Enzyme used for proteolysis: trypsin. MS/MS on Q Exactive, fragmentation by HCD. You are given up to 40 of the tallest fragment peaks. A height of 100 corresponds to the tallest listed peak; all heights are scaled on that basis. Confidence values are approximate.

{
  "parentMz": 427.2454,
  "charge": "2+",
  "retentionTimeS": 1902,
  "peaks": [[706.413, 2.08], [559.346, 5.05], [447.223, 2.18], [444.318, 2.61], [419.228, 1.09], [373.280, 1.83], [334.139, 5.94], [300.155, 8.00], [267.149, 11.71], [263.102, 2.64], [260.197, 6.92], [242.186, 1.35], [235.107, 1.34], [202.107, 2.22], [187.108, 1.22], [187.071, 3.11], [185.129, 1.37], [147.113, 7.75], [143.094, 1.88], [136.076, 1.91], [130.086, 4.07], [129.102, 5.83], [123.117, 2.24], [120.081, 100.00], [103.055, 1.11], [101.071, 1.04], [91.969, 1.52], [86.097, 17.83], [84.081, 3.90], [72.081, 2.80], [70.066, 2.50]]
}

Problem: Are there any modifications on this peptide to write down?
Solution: No, there is none to report.

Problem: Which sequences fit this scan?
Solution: FFDALLK (high, 99%)

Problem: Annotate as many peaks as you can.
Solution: y1+ = 147.113, y2+ = 260.197, y3+ = 373.280, y4+ = 444.318, y5+ = 559.346, y6+ = 706.413, y1-H2O+ = 129.102, y1-NH3+ = 130.086, y2-H2O+ = 242.186, a2+ = 267.149, int AL = 185.129, int DA = 187.071, int FD-CO = 235.107, int FD = 263.102, int DAL = 300.155, int FDA = 334.139, int FDAL = 447.223, imm K-NH3 = 84.081, imm L/I = 86.097, imm F = 120.081